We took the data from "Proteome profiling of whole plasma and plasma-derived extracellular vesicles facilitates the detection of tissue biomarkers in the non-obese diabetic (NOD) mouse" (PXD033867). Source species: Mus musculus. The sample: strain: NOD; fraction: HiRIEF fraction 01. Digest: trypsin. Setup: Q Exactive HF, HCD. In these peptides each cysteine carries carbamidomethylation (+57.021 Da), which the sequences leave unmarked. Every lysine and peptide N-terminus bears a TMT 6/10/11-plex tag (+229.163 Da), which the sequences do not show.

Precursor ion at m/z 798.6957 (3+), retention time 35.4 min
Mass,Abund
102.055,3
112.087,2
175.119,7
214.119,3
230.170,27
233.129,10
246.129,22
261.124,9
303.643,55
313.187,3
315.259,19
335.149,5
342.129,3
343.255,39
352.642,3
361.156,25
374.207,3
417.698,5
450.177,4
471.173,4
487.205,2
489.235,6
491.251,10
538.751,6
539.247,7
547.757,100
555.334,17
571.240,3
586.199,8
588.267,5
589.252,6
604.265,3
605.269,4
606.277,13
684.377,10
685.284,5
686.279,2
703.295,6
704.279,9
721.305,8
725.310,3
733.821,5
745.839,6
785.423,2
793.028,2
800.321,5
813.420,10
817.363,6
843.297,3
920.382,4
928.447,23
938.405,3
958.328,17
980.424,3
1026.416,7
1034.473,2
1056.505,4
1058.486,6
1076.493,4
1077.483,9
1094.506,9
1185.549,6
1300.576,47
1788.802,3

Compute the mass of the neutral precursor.
Take the m/z, subtract 1.00728, multiply what remains by 3, and you get 2393.065 Da.

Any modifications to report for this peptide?
Yes: deamidation on N13.

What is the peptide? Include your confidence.
IPDEEDQEDPYLN[+0.9840]DRCR
Estimated probability: 99%

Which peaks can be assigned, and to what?
- 102.055: immonium E
- 112.087: immonium R-NH3
- 175.119: y1+
- 230.170: intact tag
- 233.129: internal PY-CO
- 246.129: y3++
- 261.124: internal PY
- 303.643: y4++
- 315.259: a1+
- 335.149: y2+
- 342.129: internal PDE
- 343.255: b1+
- 352.642: y5-NH3++
- 361.156: y5++
- 374.207: internal PYL
- 417.698: y6++
- 471.173: internal PDEE
- 489.235: internal DPYL
- 491.251: y3+
- 538.751: y8-H2O++
- 539.247: y8-NH3++
- 547.757: y8++
- 555.334: b3+
- 586.199: internal PDEED
- 588.267: y4-H2O+
- 589.252: y4-NH3+
- 604.265: internal PYLN[+0.9840]D
- 605.269: y9++
- 606.277: y4+
- 684.377: b4+
- 703.295: y5-H2O+
- 704.279: y5-NH3+
- 721.305: y5+
- 725.310: y11-NH3++
- 733.821: y11++
- 785.423: a5+
- 793.028: precursor-NH3+++
- 813.420: b5+
- 817.363: y6-NH3+
- 920.382: y14++
- 928.447: b6+
- 980.424: y7-NH3+
- 1026.416: y16++
- 1056.505: b7+
- 1076.493: y8-H2O+
- 1077.483: y8-NH3+
- 1094.506: y8+
- 1185.549: b8+
- 1300.576: b9+
- 1788.802: b13+

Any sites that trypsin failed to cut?
The peptide has 1, after R15.